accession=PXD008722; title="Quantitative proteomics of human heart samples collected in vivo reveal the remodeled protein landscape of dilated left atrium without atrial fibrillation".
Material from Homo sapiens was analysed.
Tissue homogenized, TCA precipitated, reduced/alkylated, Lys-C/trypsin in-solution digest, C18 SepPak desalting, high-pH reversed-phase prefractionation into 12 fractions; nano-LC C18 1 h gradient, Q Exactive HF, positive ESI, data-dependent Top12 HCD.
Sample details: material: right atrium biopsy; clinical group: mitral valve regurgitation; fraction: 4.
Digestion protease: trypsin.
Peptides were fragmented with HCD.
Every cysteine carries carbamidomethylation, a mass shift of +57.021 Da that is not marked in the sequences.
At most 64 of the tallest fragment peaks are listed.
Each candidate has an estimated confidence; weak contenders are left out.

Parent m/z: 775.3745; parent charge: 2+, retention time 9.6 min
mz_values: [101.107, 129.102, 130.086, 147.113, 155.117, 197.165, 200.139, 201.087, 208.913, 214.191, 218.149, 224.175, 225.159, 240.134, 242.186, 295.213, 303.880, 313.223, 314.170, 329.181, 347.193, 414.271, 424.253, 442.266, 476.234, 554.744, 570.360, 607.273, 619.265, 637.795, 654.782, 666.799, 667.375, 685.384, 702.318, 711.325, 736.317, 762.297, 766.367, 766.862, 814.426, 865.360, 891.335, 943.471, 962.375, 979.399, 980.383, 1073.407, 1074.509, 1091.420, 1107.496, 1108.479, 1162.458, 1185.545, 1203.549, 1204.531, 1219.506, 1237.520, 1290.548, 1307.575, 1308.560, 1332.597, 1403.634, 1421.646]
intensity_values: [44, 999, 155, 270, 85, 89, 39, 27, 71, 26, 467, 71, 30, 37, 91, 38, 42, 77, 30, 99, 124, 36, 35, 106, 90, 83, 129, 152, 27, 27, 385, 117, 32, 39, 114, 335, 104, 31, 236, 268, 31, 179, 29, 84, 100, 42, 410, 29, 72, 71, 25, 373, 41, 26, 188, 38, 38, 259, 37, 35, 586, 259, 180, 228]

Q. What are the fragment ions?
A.
101.11  a1
129.10  y1-H2O
130.09  y1-NH3
147.11  y1
200.14  y2-H2O
201.09  internal-AE
214.19  a2
218.15  y2
224.18  b2-H2O
225.16  b2-NH3
242.19  b2
295.21  b3-H2O
313.22  b3
314.17  internal-LAE
329.18  y3-H2O
347.19  y3
414.27  a4
424.25  b4-H2O
442.27  b4
476.23  y4
554.74  y9^2
570.36  b5
607.27  y5
619.27  y10^2
654.78  y11^2
666.80  b11^2
667.38  b6-H2O
685.38  b6
702.32  b12^2
711.33  y12^2
736.32  y6
766.37  p-H2O^2
766.86  p-NH3^2
814.43  b7
865.36  y7
943.47  b8
962.38  y8-H2O
980.38  y8
1074.51  b9
1108.48  y9
1185.55  b10-H2O
1203.55  b10
1219.51  y10-H2O
1237.52  y10
1290.55  y11-H2O
1308.56  y11
1332.60  b11
1403.63  b12
1421.65  y12

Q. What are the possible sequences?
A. KLAEKDEEMEQ[+0.9840]AK (confidence 0.99)

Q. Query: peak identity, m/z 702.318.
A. m/z 702.318 is identified as b12^2, representing the first 12 residues (KLAEKDEEMEQA), charge 2+.